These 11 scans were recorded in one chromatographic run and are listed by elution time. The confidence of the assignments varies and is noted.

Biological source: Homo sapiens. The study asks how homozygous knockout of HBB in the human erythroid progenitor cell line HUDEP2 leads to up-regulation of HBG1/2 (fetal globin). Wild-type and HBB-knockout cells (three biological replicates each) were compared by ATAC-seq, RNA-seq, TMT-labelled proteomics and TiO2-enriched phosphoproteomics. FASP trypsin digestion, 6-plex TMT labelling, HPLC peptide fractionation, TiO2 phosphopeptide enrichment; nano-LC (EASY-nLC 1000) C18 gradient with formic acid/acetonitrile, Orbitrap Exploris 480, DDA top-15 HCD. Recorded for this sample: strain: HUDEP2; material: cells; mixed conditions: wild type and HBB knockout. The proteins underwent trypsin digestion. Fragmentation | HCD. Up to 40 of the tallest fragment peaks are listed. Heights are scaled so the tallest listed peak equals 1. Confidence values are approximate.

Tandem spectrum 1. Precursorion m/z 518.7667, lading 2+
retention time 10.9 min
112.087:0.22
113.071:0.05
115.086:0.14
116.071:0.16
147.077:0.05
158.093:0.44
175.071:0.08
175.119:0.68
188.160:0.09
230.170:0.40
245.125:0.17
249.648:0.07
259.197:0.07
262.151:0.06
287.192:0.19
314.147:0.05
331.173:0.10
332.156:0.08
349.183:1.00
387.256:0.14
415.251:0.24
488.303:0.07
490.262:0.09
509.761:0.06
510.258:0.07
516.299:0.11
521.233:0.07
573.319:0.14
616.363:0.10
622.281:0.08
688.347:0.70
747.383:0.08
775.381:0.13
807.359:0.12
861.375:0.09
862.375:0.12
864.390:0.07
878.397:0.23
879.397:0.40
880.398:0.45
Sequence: [TMT6plex]-GQTGN[Deamidated]SSR (confidence 99%)
Calculated monoisotopic mass: 1035.5148 Da; Backbone bonds with an ion: 7 of 7
Fragment ions: imm(R-NH3) at 112.087, int. SS-CO at 147.077, y1-NH3 at 158.093, int. SS at 175.071, y1 at 175.119, intact tag at 230.170, y2-NH3 at 245.125, a1 at 259.197, y2 at 262.151, b1 at 287.192, y3-H2O at 331.173, y3-NH3 at 332.156, y3 at 349.183, a2 at 387.256, b2 at 415.251, a3 at 488.303, prec-H2O^2 at 509.761, prec-H2O^2+i at 510.258, b3 at 516.299, y5 at 521.233, b4 at 573.319, y6 at 622.281, b5 at 688.347, a6 at 747.383, b6 at 775.381

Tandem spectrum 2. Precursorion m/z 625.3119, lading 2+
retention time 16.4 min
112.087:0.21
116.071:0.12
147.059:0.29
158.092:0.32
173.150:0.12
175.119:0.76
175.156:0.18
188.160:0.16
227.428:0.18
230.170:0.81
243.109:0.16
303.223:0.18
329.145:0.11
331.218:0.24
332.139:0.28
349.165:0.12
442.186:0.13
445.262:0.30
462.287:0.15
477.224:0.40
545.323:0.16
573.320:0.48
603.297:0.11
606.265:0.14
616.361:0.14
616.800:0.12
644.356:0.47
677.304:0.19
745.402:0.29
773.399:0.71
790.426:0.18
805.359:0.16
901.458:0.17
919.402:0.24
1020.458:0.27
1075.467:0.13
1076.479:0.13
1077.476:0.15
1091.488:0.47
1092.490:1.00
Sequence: [+229.1629]-TNQAEQC[+71.0371]R (confidence 90%)
Fragment ions: imm(R-NH3) at 112.087, y1-NH3 at 158.092, y1 at 175.119, intact tag at 230.170, int. NQ at 243.109, a1 at 303.223, int. QAE at 329.145, b1 at 331.218, y2-NH3 at 332.139, y2 at 349.165, b2 at 445.262, y3 at 477.224, a3 at 545.323, b3 at 573.320, y4 at 606.265, a4 at 616.361, prec-NH3^2 at 616.800, b4 at 644.356, y5 at 677.304, a5 at 745.402, b5 at 773.399, y6 at 805.359, b6 at 901.458, y7 at 919.402

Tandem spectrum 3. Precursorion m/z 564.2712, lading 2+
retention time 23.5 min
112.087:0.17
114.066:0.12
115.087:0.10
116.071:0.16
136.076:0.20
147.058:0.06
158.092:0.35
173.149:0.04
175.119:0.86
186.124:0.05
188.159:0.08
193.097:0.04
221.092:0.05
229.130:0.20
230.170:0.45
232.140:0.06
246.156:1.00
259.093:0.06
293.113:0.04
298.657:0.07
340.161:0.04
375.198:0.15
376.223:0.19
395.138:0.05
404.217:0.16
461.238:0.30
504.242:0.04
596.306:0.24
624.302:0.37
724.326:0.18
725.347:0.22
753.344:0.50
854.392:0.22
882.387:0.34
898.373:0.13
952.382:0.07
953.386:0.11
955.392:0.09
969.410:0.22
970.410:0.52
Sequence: [+229.1629]-C[+71.0371]GYEEAR (confidence 90%)
Fragment ions: imm(R-NH3) at 112.087, imm(Y) at 136.076, y1-NH3 at 158.092, y1 at 175.119, int. GY-CO at 193.097, int. GY at 221.092, y2-NH3 at 229.130, intact tag at 230.170, y2 at 246.156, int. EE at 259.093, int. YE at 293.113, y3 at 375.198, a1 at 376.223, b1 at 404.217, b2 at 461.238, y4 at 504.242, a3 at 596.306, b3 at 624.302, y6 at 724.326, a4 at 725.347, b4 at 753.344, a5 at 854.392, b5 at 882.387

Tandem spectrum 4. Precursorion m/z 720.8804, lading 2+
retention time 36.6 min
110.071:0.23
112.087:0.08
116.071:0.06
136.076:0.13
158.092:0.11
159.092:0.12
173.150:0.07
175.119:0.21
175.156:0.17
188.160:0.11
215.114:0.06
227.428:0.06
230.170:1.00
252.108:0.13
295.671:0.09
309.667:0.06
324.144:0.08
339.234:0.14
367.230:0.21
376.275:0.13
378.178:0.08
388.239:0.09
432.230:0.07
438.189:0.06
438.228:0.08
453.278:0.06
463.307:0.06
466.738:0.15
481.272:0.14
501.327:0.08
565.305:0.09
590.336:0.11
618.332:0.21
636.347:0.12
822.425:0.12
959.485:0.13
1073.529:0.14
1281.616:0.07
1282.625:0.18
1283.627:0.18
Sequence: [TMT6plex]-HNHWAGLYGR via the M+1 peak (confidence 99%)
Calculated monoisotopic mass: 1438.7421 Da; Backbone bonds with an ion: 7 of 9
Fragment ions: imm(H) at 110.071, imm(R-NH3) at 112.087, imm(Y) at 136.076, y1-NH3 at 158.092, imm(W) at 159.092, y1 at 175.119, y2-NH3 at 215.114, intact tag at 230.170, int. NH at 252.108, int. HW at 324.144, a1 at 339.234, b1 at 367.230, y3-NH3 at 378.178, int. NHW at 438.189, b5^2 at 438.228, a2 at 453.278, b6^2 at 466.738, b2 at 481.272, y5 at 565.305, a3 at 590.336, b3 at 618.332, y6 at 636.347, y7 at 822.425, y8 at 959.485, y9 at 1073.529

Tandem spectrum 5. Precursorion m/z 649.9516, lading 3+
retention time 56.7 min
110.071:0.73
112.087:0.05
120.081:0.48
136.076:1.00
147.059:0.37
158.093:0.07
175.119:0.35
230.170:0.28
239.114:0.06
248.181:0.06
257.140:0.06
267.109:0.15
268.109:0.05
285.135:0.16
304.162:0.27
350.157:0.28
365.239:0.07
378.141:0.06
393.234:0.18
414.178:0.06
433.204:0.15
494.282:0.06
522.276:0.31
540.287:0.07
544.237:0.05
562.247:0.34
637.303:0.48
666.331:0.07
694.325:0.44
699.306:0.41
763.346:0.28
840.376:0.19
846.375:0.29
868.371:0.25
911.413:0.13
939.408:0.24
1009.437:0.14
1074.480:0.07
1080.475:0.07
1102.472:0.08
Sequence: [+229.1629]-YEN[+0.9840]GC[+71.0371]AYFHEEER (confidence 90%)
Fragment ions: imm(H) at 110.071, imm(R-NH3) at 112.087, imm(F) at 120.081, imm(Y) at 136.076, y1-NH3 at 158.093, y1 at 175.119, intact tag at 230.170, int. HE-CO at 239.114, int. FH-CO at 257.140, int. HE at 267.109, int. FH at 285.135, y2 at 304.162, y5^2 at 350.157, a1 at 365.239, b1 at 393.234, int. FHE at 414.178, y3 at 433.204, a2 at 494.282, b2 at 522.276, y4-H2O at 544.237, y4 at 562.247, b3 at 637.303, a4 at 666.331, b4 at 694.325, y5 at 699.306, a5 at 840.376, y6 at 846.375, b5 at 868.371, a6 at 911.413, b6 at 939.408, y7 at 1009.437, a7 at 1074.480, y8 at 1080.475, b7 at 1102.472

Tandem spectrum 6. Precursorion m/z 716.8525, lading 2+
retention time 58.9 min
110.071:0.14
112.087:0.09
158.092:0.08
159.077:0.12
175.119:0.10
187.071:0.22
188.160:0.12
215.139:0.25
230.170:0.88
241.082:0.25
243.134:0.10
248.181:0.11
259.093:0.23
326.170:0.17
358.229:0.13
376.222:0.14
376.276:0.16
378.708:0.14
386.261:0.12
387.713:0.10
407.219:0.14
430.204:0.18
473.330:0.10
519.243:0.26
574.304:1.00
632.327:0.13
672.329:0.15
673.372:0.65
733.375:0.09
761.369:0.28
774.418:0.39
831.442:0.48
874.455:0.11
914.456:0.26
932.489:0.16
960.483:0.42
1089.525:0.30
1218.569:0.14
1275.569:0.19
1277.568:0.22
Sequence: [+229.1629]-C[+71.0371]DLELETN[-17.0265]GR (confidence 40%)
Fragment ions: imm(R-NH3) at 112.087, y1-NH3 at 158.092, y1 at 175.119, intact tag at 230.170, a1 at 376.222, y4 at 430.204, b2 at 519.243, b3 at 632.327, y6 at 672.329, a4 at 733.375, b4 at 761.369, b5 at 874.455, y8 at 914.456

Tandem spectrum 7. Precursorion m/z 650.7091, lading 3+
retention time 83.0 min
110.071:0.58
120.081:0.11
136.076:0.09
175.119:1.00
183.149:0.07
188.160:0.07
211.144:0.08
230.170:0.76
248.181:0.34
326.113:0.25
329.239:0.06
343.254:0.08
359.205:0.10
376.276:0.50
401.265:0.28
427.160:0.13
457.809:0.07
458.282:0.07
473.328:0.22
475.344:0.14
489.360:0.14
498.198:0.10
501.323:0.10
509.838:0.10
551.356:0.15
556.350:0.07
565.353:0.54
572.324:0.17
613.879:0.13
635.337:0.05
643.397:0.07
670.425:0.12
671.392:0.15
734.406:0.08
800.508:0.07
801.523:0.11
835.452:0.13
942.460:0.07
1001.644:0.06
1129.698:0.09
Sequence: [+229.1629]-K[+229.1629]VDLSQPLIATC[+47.9847]R (confidence 40%)
Fragment ions: y1 at 175.119, int. PL-CO at 183.149, int. PL at 211.144, intact tag at 230.170, y2 at 326.113, b3^2 at 401.265, y3 at 427.160, b4^2 at 457.809, y4 at 498.198, b5^2 at 501.323, b6-H2O^2 at 556.350, b6^2 at 565.353, b7^2 at 613.879, b8^2 at 670.425, b3 at 801.523, b5 at 1001.644, b6 at 1129.698

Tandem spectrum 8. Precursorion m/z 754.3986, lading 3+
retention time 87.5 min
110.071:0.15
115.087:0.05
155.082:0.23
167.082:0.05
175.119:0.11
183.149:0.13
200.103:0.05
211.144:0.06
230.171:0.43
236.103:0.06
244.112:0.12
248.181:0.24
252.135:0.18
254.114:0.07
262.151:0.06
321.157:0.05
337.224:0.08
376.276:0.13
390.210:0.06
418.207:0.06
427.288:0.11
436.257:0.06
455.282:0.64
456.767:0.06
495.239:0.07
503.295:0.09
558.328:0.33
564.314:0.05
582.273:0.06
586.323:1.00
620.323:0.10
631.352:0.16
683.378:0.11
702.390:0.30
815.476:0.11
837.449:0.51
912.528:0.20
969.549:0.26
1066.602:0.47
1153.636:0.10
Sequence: [+229.1629]-PQMPPGPC[+71.0371]SPGPLAQLQSR (confidence 90%)
Fragment ions: int. PG at 155.082, y1 at 175.119, int. PL-CO at 183.149, int. AQ at 200.103, int. PL at 211.144, intact tag at 230.171, int. PPG at 252.135, y2 at 262.151, y3 at 390.210, a2 at 427.288, int. PGPLA at 436.257, b2 at 455.282, y8^2 at 456.767, y4 at 503.295, a3 at 558.328, int. PGPLAQ at 564.314, b3 at 586.323, y5 at 631.352, b4 at 683.378, y6 at 702.390, y7 at 815.476, b6 at 837.449, y8 at 912.528, y9 at 969.549, y10 at 1066.602, y11 at 1153.636

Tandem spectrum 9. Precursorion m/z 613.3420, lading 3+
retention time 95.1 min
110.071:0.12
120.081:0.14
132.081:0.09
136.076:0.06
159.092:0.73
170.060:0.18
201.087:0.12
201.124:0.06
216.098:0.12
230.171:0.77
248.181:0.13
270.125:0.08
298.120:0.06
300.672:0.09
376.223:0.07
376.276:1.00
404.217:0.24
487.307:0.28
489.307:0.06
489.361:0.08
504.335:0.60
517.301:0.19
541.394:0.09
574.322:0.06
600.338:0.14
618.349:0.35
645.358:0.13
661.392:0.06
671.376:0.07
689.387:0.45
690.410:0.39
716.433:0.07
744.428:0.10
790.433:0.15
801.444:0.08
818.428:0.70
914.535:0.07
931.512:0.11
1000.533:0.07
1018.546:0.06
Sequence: [+229.1629]-C[+71.0371]LTAELSQWQK[+229.1629] via the M+2 peak (confidence 90%)
Fragment ions: imm(W) at 159.092, int. AE at 201.087, int. LS at 201.124, int. SQ at 216.098, intact tag at 230.171, a1 at 376.223, y1 at 376.276, b1 at 404.217, y2-NH3 at 487.307, a2 at 489.307, y2 at 504.335, b2 at 517.301, y7^2 at 574.322, b3-H2O at 600.338, b3 at 618.349, a4 at 661.392, b4-H2O at 671.376, b4 at 689.387, y3 at 690.410, a5 at 790.433, y4-NH3 at 801.444, b5 at 818.428, b6 at 931.512, b7-H2O at 1000.533, b7 at 1018.546

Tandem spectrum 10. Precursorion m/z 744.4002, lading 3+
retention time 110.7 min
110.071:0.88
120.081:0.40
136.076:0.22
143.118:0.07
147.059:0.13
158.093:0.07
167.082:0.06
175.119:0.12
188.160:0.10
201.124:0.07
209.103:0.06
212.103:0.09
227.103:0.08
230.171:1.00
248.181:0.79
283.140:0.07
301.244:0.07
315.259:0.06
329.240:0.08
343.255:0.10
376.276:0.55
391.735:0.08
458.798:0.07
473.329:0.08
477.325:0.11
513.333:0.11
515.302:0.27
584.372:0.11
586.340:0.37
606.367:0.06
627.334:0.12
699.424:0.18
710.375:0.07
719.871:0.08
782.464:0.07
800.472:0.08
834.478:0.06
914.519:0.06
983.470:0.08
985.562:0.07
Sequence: [+229.1629]-M[+15.9949]YGISLC[+71.0371]QAILDETK[+229.1629] via the M+1 peak (confidence 50%)
Fragment ions: imm(Y) at 136.076, intact tag at 230.171, y1 at 376.276, y2 at 477.325, y3 at 606.367, b4 at 710.375, y5 at 834.478

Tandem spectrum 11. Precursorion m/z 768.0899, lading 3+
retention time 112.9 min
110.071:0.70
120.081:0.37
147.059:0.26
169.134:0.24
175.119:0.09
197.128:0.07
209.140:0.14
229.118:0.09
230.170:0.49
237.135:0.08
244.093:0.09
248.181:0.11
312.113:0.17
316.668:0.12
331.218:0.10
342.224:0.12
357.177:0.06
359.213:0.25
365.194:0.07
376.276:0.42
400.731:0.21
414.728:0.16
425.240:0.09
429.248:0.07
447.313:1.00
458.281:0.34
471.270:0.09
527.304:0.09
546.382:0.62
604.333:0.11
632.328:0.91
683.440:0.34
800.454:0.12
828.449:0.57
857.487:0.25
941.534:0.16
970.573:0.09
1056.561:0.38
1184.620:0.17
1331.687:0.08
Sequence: [+229.1629]-EVC[+71.0371]PVLDQFLC[+71.0371]HVAK[+229.1629] via the M+1 peak (confidence 90%)
Fragment ions: imm(H) at 110.071, imm(F) at 120.081, int. PV-CO at 169.134, int. PV at 197.128, int. HV-CO at 209.140, int. LD at 229.118, intact tag at 230.170, int. HV at 237.135, int. DQ at 244.093, int. C[+71.0371]H at 312.113, a1 at 331.218, y4^2 at 342.224, int. LDQ at 357.177, b1 at 359.213, y1 at 376.276, int. PVLD at 425.240, y5^2 at 429.248, y2 at 447.313, b2 at 458.281, y3 at 546.382, a3 at 604.333, b3 at 632.328, y4 at 683.440, a5 at 800.454, b5 at 828.449, y5 at 857.487, b6 at 941.534, y6 at 970.573, b7 at 1056.561, b8 at 1184.620, b9 at 1331.687